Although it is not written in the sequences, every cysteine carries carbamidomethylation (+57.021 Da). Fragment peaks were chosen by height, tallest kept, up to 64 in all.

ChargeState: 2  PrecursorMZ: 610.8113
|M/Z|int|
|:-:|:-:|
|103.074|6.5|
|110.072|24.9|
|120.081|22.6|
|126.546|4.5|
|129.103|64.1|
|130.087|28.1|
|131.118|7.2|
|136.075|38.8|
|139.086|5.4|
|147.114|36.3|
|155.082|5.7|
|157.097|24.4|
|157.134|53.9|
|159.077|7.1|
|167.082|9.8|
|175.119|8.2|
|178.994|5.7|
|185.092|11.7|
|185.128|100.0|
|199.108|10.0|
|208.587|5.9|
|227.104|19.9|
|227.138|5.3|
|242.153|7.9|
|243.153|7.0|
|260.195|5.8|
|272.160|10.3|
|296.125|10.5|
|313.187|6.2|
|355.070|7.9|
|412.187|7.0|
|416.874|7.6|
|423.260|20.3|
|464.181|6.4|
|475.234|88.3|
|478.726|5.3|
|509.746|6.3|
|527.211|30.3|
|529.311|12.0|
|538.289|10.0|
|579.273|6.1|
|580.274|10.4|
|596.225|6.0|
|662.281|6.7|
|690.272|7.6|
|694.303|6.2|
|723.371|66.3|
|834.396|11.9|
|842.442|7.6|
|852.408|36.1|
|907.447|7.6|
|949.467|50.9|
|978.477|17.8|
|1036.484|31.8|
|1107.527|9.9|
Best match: IASPEGQDYLK
ID confidence: near certain, 99%
Modified residues: none | Monoisotopic mass: 1219.6085 Da | Share of listed intensity explained: 77% | Cleavages seen: 9 of 10 | Protein's organism: Homo sapiens | Neutral mass: 1219.608 Da | Order not shown by the fragments: G6-Q7
Labelled peaks: 129.10 y1-18, 130.09 y1-17, 136.08 imm Y, 147.11 y1, 157.10 int(SP-28), 157.13 a2, 159.08 int(AS), 167.08 int(SP-18), 185.09 int(SP), 185.13 b2, 199.11 int(PE-28), 227.10 int(PE), 260.20 y2, 272.16 b3, 423.26 y3, 464.18 int(GQDY), 475.23 y8^2, 509.75 y9-18^2, 527.21 int(PEGQD), 538.29 y4, 690.27 int(PEGQDY), 723.37 y6, 834.40 y7-18, 852.41 y7, 949.47 y8, 1036.48 y9, 1107.53 y10

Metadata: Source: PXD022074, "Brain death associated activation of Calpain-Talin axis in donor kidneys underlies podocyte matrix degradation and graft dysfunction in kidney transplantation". The sample is from Homo sapiens. Sample conditions: run type: fraction series; material: kidney cortex biopsy, pooled; fraction: gel slice 12. Proteins were cut into peptides with trypsin. Recorded on Q Exactive HF.